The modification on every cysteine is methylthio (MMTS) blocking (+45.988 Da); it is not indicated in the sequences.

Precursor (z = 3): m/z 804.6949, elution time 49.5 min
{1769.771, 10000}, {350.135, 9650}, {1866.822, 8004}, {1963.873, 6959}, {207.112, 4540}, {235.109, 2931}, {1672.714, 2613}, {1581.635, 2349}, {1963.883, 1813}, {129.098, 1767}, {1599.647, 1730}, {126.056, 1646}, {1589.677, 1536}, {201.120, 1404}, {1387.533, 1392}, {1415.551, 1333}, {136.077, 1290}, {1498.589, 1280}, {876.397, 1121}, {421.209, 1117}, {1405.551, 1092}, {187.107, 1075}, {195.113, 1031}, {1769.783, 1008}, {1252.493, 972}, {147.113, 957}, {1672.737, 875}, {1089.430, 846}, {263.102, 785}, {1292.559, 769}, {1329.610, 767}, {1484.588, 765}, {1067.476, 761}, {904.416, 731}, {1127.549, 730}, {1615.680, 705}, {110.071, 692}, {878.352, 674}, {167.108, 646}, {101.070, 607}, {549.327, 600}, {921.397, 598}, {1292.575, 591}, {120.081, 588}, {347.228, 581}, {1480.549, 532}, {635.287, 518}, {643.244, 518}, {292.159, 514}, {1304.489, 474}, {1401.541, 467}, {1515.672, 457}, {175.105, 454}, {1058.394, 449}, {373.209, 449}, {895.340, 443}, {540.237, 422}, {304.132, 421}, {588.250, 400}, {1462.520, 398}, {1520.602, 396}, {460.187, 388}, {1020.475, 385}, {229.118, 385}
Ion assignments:
- y1, 147.113
- y3, 347.228
- y5, 549.327
- y14, 1672.714
- y15, 1769.771
- y16, 1866.822
- y17, 1963.873
- b2, 235.109
- b3, 350.135
- a2, 207.112
- internal-PP, 195.113
- internal-FD, 263.102
- internal-PPPPMD, 635.287
- imm. H, 110.071
- imm. F, 120.081
- imm. Y, 136.077
Peptide call: SFDVPPPPMDSDHDYYTTISK - 0.99
PTMs: none; Elemental formula: C108H154N24O37S; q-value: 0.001; Neutral mass: 2411.063 Da

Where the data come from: The analysed material came from Acipenser baerii. Digestion was done with trypsin. Instrument of acquisition: Orbitrap Exploris 480.